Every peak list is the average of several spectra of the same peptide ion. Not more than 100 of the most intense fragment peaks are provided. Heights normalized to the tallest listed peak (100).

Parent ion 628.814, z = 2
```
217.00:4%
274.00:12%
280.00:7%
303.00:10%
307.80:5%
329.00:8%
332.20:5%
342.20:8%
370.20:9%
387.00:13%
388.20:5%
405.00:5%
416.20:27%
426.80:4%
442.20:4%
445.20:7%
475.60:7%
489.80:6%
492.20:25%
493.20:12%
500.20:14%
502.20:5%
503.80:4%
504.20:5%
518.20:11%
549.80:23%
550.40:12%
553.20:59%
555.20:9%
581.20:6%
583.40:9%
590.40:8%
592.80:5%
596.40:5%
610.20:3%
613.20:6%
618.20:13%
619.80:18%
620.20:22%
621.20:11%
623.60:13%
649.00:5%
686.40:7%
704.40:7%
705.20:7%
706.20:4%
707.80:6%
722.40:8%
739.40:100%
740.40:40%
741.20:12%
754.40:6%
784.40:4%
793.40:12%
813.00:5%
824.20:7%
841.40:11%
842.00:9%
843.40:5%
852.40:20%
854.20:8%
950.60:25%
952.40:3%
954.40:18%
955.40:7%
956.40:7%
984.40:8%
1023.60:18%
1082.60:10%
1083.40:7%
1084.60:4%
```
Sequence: SADMLWHIQR
Confidence in the match: 99%
Modifications: none
Share of listed intensity explained: 55%
Bond coverage: 8 of 9
Protein: L-lactate dehydrogenase B-B chain (ldhbb, Q6DGK2)
Location: 320-329
Organism: Danio rerio
Order taken from the database: S1-A2
Peaks accounted for:
b3	274.00
y2	303.00
y5^2+	370.20
b4-H2O	387.00
b4	405.00
y3	416.20
y6^2+	426.80
y7^2+	492.20
b5-H2O	500.20
b5	518.20
y8^2+	549.80
y4	553.20
p-H2O^2+	619.80
b6	704.40
y5-NH3	722.40
y5	739.40
y5 isotope	740.40
b7	841.40
y6	852.40
b8	954.40
b8 isotope	955.40
b9	1082.60
b9 isotope	1083.40

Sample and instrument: Sample: Danio rerio. Fragmentation technique: CID. Fragment tolerance: 0.5 m/z.